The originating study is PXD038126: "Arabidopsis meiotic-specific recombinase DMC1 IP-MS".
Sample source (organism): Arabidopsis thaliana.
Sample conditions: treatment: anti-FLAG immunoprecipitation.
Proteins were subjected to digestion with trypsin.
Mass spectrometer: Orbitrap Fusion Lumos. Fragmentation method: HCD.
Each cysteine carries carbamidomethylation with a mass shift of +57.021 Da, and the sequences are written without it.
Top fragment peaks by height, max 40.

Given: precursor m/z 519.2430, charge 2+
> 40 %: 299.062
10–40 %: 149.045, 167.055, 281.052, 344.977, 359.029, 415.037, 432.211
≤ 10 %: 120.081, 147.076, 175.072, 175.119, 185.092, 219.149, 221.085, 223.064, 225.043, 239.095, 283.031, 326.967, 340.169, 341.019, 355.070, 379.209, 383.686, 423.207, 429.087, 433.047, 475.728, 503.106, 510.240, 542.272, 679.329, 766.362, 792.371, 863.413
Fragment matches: immonium F = 120.081; a2 = 147.076; b2 = 175.072; y1 = 175.119; y5^2 = 340.169; y3 = 379.209; y6^2 = 383.686; y7-18^2 = 423.207; y7^2 = 432.211; y8^2 = 475.728; precursor-18^2 = 510.240; y4 = 542.272; y5 = 679.329; y6 = 766.362; y7 = 863.413
Call: SSPSHYGFR, probability 0.99
Mods: none | Chemical formula: C46H64N14O14 | Theoretical neutral mass: 1036.4726 Da | Intensity explained: 17% | Bond coverage: 7 of 8 | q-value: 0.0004 | Stretches of unproven order: G7-F8